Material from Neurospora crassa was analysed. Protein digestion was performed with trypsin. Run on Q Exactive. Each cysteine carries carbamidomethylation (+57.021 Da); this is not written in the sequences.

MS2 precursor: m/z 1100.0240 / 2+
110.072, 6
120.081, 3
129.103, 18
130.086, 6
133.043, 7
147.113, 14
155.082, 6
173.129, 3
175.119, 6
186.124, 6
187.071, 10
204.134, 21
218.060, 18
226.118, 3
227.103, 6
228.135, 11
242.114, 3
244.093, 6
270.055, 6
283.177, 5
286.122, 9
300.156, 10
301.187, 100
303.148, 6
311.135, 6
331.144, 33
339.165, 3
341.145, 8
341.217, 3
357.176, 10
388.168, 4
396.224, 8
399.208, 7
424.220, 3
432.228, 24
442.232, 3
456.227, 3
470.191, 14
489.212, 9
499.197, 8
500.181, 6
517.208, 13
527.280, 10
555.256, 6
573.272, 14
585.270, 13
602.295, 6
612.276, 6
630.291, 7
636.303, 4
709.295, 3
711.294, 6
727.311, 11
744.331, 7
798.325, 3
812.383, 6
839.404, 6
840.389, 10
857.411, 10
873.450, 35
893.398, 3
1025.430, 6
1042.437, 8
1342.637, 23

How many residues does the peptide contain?
Its length is 21 residues.

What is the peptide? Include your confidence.
CGLGELNLPENEPGSSIMPGK [99%]

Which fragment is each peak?
* 147.11 = y1
* 204.13 = y2
* 301.19 = y3
* 432.23 = y4
* 873.45 = y9
* 1342.64 = y13
* 218.06 = b2
* 331.14 = b3
* 388.17 = b4
* 517.21 = b5
* 630.29 = b6
* 744.33 = b7
* 857.41 = b8
* 129.10 = y1-18
* 130.09 = y1-17
* 186.12 = y2-18
* 283.18 = y3-18
* 499.20 = b5-18
* 612.28 = b6-18
* 727.31 = b7-17
* 839.40 = b8-18
* 840.39 = b8-17
* 133.04 = a1
* 303.15 = a3
* 489.21 = a5
* 602.30 = a6
* 155.08 = internal-PG
* 187.07 = internal-GE
* 227.10 = internal-PE
* 228.14 = internal-LN
* 242.11 = internal-PGS
* 244.09 = internal-EN
* 286.12 = internal-MPG
* 300.16 = internal-LGE
* 339.17 = internal-ELN-18
* 341.15 = internal-PEN
* 341.22 = internal-LNL
* 357.18 = internal-ELN
* 399.21 = internal-IMPG
* 442.23 = internal-PGSSI
* 470.19 = internal-PENE
* 573.27 = internal-PGSSIM